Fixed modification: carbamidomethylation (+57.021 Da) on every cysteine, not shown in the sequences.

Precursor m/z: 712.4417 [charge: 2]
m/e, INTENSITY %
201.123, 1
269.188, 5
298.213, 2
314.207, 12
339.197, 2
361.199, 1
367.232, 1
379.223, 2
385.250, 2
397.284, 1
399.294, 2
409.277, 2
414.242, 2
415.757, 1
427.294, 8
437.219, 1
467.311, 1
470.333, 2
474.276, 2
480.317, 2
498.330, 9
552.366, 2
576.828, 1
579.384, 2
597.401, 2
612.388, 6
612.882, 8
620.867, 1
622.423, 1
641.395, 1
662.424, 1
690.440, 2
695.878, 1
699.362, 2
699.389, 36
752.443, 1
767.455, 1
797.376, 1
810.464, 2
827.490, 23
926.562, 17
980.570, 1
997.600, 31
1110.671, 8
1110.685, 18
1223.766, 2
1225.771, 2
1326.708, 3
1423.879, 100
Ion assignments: y2 +WR at 361.199 | y3 +I at 474.276 | y5 +PQ at 699.389 | y6 +K at 827.490 | y6²⁺ at 414.242 | y7 +V at 926.562 | y8 +A at 997.600 | y9 +L at 1110.685 | y10 +L at 1223.766 | y10²⁺ at 612.388 | b2 +TV at 201.123 | b3 +L at 314.207 | b4 +L at 427.294 | b5 +A at 498.330 | b6 +V at 597.401 | y6-NH3 at 810.464 | y8-NH3 at 980.570 | b4-H2O at 409.277 | b5-H2O at 480.317 | b6-H2O at 579.384 | a5 at 470.333 | prec at 1423.879 | internal LLA at 298.213 | internal VLLA at 397.284
Hits:
1. TVLLAVKPQIWR: high, 99%
Mods: none
Molecular formula: C68H114N18O15
Error: -1.6 ppm
Protein's organism: Caulobacter vibrioides

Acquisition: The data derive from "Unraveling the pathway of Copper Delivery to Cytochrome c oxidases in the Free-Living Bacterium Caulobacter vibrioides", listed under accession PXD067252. Sample origin: Caulobacter vibrioides NA1000. The sample: strain: NA1000; material: whole cells. Proteolysis was carried out with trypsin. Note that the instrument was timsTOF Pro.